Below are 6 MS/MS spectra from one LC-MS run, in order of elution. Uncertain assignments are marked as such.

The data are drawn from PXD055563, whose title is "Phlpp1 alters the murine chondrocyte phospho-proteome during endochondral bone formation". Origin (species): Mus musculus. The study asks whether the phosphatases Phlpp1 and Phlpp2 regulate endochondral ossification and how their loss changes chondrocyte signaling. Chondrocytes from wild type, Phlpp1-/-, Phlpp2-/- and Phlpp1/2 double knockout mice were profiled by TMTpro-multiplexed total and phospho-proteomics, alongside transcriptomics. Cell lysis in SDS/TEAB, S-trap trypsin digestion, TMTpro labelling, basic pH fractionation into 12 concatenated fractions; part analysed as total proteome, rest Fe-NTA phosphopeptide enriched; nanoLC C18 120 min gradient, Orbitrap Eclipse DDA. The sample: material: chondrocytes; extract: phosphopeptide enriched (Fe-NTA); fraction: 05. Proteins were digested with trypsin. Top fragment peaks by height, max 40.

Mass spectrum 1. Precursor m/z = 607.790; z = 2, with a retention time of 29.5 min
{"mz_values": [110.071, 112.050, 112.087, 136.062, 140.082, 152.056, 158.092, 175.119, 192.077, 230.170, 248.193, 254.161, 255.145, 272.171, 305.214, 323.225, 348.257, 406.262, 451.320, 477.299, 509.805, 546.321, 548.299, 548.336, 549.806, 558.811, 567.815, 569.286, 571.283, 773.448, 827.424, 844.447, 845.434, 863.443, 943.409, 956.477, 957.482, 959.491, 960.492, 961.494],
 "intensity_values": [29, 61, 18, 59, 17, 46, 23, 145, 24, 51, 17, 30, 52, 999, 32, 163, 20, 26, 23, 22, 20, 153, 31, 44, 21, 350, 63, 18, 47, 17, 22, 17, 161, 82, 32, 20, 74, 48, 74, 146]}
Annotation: y1 +R 175.119; y2 +P 272.171; y5 +PSD 571.283; b1 +(tmtpro)-T 406.262; b6 943.409; y1-NH3 158.092; y2-H2O 254.161; y2-NH3 255.145; b3-H3PO4 546.321; b6-H3PO4 845.434; imm R-NH3 112.087; whole tag 305.214
Interpretation: (tmtpro)-TGT(ph)PSDPR, confident, 98%
Explained intensity: 52%
Cleavages seen: 4 of 7

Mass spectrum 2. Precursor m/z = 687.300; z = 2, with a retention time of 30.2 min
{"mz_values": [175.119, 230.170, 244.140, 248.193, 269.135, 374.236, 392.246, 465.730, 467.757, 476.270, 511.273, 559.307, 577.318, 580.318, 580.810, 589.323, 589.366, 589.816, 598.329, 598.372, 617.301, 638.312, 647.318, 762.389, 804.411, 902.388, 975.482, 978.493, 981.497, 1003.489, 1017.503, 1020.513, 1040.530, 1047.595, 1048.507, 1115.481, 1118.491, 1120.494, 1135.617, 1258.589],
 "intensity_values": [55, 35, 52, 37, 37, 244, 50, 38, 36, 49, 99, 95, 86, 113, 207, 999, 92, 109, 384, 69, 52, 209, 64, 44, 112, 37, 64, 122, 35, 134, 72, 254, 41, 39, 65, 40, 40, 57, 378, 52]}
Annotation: y1 +R 175.119; y7 902.388; y2-H3PO4 244.140; y7-H3PO4 804.411; b6-H3PO4(2+) 467.757; precursor-H3PO4(2+) 638.312
Interpretation: (tmtpro)-S(ph)PSYGRS(ph)R, probable, 85%; or other, unlikely, 15%
Explained intensity: 10%
Cleavages seen: 2 of 7
Taxon: Mus musculus

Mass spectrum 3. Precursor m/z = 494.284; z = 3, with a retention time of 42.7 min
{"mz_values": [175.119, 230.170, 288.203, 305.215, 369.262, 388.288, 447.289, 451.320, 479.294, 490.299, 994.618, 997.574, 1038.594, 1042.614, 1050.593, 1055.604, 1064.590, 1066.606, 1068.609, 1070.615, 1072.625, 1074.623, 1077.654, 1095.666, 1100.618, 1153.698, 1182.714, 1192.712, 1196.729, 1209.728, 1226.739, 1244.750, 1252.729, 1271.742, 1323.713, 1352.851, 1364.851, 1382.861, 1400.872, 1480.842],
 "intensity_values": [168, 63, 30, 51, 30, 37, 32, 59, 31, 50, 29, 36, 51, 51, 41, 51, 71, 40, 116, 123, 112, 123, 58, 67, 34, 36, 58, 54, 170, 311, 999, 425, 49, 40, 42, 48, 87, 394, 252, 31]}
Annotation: y1 +R 175.119; y2 +L 288.203; y4 +TT 490.299; b1(2+) +(tmtpro)-K(tmtpro) 369.262; b3-H3PO4(2+) 447.289; b4-H3PO4 994.618; b5-H3PO4 1095.666; precursor 1480.842; whole tag 305.215
Interpretation: (tmtpro)-K(tmtpro)SS(ph)TTLR, possible, 60%; or (tmtpro)-K(tmtpro)S(ph)STTLR, unlikely, 25%
The site of the modification is ambiguous.
Taxon: Mus musculus

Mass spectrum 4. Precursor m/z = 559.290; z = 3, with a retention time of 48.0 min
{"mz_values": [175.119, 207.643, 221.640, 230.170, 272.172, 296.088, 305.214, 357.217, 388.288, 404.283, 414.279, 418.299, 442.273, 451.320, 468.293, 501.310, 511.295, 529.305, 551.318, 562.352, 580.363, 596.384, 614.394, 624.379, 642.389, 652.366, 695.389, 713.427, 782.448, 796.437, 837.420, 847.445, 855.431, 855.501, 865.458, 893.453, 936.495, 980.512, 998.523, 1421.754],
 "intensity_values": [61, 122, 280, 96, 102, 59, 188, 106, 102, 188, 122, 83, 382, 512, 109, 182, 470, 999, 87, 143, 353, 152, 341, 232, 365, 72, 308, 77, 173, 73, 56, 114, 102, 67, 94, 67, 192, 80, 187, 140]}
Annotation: y1 +K(tmtpro) 451.320; y2 +E 580.363; y3 +D 695.389; y4 +T 796.437; b1 +(tmtpro)-H 442.273; b1(2+) 221.640; b2 +S 529.305; b3 +L 642.389; b4 +A 713.427; b4(2+) 357.217; y2-H2O 562.352; y5-H3PO4 865.458; y6-H3PO4 936.495; b2-H2O 511.295; b3-H2O 624.379; b5-H3PO4 782.448; b7-H3PO4 998.523; a1 414.279; a2 501.310; a3 614.394; whole tag 305.214
Interpretation: (tmtpro)-HSLAS(ph)TDEK(tmtpro), confident, 98%
Explained intensity: 76%
Cleavages seen: 8 of 8
Taxon: Mus musculus

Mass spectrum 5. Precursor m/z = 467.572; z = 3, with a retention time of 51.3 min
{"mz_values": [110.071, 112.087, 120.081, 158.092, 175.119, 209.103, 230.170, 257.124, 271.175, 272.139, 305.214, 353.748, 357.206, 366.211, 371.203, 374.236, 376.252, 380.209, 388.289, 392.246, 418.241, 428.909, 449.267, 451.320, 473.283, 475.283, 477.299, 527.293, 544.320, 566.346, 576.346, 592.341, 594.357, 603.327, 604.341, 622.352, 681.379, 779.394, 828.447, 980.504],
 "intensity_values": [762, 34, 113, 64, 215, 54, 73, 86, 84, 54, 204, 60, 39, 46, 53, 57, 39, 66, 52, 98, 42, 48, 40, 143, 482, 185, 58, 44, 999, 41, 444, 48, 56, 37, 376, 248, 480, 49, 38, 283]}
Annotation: y1 +R 175.119; y4 +GQL 473.283; y5 +A 544.320; y6 +H 681.379; y7 +F 828.447; b1 +(tmtpro)-S 392.246; y1-NH3 158.092; y2-NH3 271.175; y5-NH3 527.293; b2-H3PO4 475.283; b3-H3PO4 622.352; b4-H3PO4(2+) 380.209; int(HA) 209.103; int(AGQ) 257.124; imm H 110.071; imm R-NH3 112.087; imm F 120.081; whole tag 305.214
Interpretation: (tmtpro)-ST(ph)FHAGQLR, probable, 85%; or (tmtpro)-S(ph)TFHAGQLR, unlikely, 15%
The site of the modification is ambiguous.
Explained intensity: 67%
Cleavages seen: 6 of 8
Taxon: Mus musculus

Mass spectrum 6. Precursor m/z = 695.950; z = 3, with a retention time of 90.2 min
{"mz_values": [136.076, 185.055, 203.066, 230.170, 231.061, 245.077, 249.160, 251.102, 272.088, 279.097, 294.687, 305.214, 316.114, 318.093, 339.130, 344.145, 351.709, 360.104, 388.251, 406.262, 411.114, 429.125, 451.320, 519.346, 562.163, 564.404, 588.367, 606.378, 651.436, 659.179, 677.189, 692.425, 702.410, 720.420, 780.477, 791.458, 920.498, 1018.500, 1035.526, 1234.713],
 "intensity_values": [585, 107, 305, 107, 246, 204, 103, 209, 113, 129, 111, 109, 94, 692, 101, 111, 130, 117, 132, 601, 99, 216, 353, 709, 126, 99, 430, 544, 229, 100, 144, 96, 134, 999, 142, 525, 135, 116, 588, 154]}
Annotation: b1 +(tmtpro)-T 406.262; b2 +L 519.346; b3 +S 606.378; b4 +N 720.420; b5 +A 791.458; b6 +E 920.498; b7 +D 1035.526; y2-H3PO4 203.066; y3-H3PO4 318.093; y5-H3PO4 562.163; y6-H3PO4 677.189; b3-H2O 588.367; b4-H2O 702.410; b7-NH3 1018.500; a4 692.425; int(DD) 231.061; int(ED) 245.077; int(DY-CO) 251.102; int(DY) 279.097; int(AED) 316.114; int(LDD) 344.145; int(DDE) 360.104; imm Y 136.076; whole tag 305.214
Interpretation: (tmtpro)-TLSNAEDYLDDEDS(ph)D, confident, 99%
Explained intensity: 78%
Cleavages seen: 7 of 14
Taxon: Mus musculus